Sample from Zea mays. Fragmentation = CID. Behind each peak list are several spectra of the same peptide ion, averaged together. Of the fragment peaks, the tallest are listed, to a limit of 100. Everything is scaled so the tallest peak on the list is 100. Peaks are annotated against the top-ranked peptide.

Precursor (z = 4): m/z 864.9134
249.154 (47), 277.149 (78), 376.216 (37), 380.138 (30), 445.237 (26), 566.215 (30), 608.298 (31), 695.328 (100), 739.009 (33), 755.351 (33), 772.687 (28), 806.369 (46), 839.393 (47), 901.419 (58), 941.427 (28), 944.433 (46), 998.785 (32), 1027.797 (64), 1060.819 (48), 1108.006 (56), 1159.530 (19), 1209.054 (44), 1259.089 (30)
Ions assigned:
a2	249.154
b2	277.149
b3	376.216
int. SYE	380.138
b4-H2O	445.237
int. SYEW	566.215
b5-H2O	608.298
y12^2+	695.328
y19^3+	739.009
b6	755.351
y20^3+	772.687
y21^3+	806.369
y22^3+	839.393
y23^3+	901.419
b7	941.427
y24^3+	944.433
y25^3+	998.785
y26^3+	1027.797
y27^3+	1060.819
y19^2+	1108.006
y21^2+	1209.054
Possible peptides:
1) LYVSYEWVTTPLYHAEDPGHVEC(cam)VHGIER | 0.90
Modified residues: carbamidomethylation on C23
Molecular formula: C157H226N40O47S
Theoretical neutral mass: 3455.6245 Da
Matched intensity: 95%
Backbone bonds with an ion: 10 of 28
Order taken from the database: L1-Y2, P11-D17, P18-R29